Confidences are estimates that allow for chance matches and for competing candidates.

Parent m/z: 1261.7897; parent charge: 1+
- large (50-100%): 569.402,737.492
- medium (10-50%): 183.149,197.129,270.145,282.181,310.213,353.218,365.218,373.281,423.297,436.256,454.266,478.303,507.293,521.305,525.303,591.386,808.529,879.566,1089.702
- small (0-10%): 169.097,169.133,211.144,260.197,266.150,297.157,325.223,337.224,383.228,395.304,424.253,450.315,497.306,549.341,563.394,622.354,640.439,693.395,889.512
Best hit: TAPIAAPAPVLLK
Probability correct: 99%
Theoretical neutral mass: 1260.7806 Da
Backbone bonds with an ion: 9 of 12
Neutral mass: 1260.782 Da
Residues the ladder does not order: T1-A2, P9-V10, L12-K13
Ion assignments:
* 737.49 = y7
* 569.40 = y5
* 365.22 = internal PAPV
* 478.30 = internal PAPVL
* 310.21 = internal PVL
* 507.29 = b6-H2O
* 808.53 = y8
* 282.18 = internal API
* 353.22 = internal APIA
* 1089.70 = y11
* 591.39 = internal PAPVLL
* 525.30 = b6
* 423.30 = internal PVLL
* 454.27 = b5
* 373.28 = y3
* 879.57 = y9
* 197.13 = internal PV
* 183.15 = internal PI-CO
* 521.31 = internal PIAAPA
* 270.15 = b3
* 211.14 = internal PI
* 383.23 = b4
* 169.10 = internal AP
* 693.40 = b8
* 260.20 = y2
* 622.35 = b7
* 497.31 = a6
* 266.15 = internal PAP
* 169.13 = internal PV-CO
* 640.44 = y6
* 889.51 = b10

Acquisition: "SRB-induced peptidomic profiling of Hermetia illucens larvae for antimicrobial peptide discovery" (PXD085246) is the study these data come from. This sample is of Hermetia illucens origin. Conditions of this sample: material: whole larvae; time: fifth-instar larvae, 24 h after challenge; treatment: untreated control; extract: 8 M urea lysate, ultrafiltration filtrate (peptides). Note that the peptides were measured with no protease digestion. Fragment spectra were generated by HCD and measured on Q Exactive HF-X.